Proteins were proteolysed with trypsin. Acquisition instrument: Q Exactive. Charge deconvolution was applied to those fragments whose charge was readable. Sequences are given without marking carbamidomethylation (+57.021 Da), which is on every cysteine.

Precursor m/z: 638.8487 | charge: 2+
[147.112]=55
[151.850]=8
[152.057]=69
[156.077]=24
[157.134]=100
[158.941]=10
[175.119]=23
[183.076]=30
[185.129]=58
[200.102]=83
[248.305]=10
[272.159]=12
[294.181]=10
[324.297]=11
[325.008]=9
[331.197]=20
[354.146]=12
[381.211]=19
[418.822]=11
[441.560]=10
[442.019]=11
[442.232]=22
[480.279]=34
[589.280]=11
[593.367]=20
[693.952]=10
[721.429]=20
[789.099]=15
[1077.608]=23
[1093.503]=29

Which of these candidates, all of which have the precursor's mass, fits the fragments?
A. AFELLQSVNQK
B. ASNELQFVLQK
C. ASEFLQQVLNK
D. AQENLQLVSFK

It is D, AQENLQLVSFK. How many b and y ions does each candidate match? 1 for A, 1 for B, 1 for C and 8 for D.

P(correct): 99%
Ion assignments:
- y1, 147.112
- y2, 294.181
- y3, 381.211
- y4, 480.279
- y5, 593.367
- y6, 721.429
- y9, 1077.608
- b2, 200.102
- b2-NH3, 183.076